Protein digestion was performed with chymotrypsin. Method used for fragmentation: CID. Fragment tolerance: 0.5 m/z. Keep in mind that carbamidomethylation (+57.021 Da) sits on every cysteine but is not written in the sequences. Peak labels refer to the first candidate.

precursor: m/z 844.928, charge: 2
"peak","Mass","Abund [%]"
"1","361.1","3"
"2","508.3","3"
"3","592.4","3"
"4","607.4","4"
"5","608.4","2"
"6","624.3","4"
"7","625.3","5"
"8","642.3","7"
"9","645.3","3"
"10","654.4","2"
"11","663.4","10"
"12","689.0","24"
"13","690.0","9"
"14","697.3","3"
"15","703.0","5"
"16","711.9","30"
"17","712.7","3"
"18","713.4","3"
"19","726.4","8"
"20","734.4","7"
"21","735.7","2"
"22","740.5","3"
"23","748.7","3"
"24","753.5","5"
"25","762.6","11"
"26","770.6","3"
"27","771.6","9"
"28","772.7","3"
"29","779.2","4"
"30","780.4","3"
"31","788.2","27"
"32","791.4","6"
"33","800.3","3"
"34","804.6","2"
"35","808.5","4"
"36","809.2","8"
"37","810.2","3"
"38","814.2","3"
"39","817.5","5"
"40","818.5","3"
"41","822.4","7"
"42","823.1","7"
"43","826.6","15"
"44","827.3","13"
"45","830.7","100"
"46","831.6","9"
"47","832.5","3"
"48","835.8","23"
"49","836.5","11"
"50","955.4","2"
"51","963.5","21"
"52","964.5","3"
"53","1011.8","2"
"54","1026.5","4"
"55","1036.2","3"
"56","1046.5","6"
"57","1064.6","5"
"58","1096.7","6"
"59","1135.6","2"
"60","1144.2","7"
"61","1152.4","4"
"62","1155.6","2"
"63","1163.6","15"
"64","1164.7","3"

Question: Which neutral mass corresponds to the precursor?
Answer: Taking the proton mass 1.00728 off the m/z and then multiplying by 2 gives 1687.841 Da.

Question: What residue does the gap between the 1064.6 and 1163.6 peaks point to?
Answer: A difference of 99.0 is observed; it matches valine (V), residue mass 99.1.

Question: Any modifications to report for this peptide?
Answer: Nope.

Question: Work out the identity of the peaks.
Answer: 711.9 is b13^2, 835.8 is prec-H2O^2, 963.5 is b8, 1163.6 is b10, 762.6 is b14^2, 663.4 is b5, 726.4 is y7, 734.4 is b6, 1046.5 is b9-H2O, 1064.6 is b9, 625.3 is y6, 1026.5 is y10, 607.4 is y6-H2O, 508.3 is y5-H2O, 1164.7 is b10 isotope, 645.3 is b5-H2O, 964.5 is b8 isotope, 955.4 is y9, 1155.6 is y11, 1135.6 is a10

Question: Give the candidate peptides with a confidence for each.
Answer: YRITEATKTVGSDTF
Probability: 99%

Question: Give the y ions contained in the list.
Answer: y6, y7, y9, y10 and y11.

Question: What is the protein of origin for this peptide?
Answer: Kininogen-1 (KNG1, P01042), residues 57 to 71.